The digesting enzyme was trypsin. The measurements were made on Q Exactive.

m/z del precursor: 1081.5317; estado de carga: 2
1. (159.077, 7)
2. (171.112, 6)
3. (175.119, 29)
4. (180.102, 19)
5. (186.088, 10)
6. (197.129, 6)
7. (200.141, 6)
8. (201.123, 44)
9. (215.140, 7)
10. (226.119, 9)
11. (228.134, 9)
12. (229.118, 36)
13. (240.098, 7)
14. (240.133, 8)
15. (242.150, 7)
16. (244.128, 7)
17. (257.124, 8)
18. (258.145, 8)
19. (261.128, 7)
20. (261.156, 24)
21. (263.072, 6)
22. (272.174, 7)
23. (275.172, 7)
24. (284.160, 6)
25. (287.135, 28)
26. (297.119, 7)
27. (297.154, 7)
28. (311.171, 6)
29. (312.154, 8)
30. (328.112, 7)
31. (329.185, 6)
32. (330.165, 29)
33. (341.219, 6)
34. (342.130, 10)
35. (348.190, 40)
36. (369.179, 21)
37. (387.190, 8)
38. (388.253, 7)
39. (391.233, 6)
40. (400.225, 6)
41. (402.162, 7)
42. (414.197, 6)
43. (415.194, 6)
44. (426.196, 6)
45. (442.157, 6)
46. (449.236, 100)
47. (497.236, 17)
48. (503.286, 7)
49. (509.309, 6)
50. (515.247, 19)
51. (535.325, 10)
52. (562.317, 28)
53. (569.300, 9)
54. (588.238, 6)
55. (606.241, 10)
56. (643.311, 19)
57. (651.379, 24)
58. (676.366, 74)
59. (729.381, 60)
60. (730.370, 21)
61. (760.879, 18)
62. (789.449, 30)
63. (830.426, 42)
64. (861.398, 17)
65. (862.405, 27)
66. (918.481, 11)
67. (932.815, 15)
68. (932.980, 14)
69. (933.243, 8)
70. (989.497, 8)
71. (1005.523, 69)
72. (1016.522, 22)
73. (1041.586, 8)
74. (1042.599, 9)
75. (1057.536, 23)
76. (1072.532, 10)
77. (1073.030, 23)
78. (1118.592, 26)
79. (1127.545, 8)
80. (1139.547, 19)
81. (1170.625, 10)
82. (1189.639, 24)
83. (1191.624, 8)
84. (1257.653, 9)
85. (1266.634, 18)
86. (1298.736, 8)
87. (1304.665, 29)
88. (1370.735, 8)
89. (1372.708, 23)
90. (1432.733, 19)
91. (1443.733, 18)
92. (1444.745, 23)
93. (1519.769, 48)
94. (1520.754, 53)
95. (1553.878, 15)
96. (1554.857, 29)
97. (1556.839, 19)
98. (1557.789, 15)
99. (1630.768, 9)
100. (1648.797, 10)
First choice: LM(+15.99)DTELADLQSVTPEDIQK (99%)
Modified residues: oxidation on M2
Elemental formula: C91H152N22O36S
Calculated mass: 2161.0460 Da
Precursor error: +1.3 ppm
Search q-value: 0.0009
Observed mass: 2161.049 Da
Residues the ladder does not order: L1-M2, D3-E5, L9-Q10, S11-V12, P14-E15, Q18-K19
Peak assignments: 275.172 y2 +QK; 388.253 y3 +I; 503.286 y4 +D; 729.381 y6 +PE; 830.426 y7 +T; 1016.522 y9 +SV; 1257.653 y11 +LQ; 1372.708 y12 +D; 1443.733 y13 +A; 1556.839 y14 +L; 261.128 b2 +LM(+15.99); 606.241 b5 +DTE; 258.145 y2-NH3; 1127.545 y10-NH3; 197.129 b2-CH4SO; 312.154 b3-CH4SO; 588.238 b5-H2O; 1072.532 precursor-H2O^2; 1073.030 precursor-NH3^2; 1444.745 y13 13C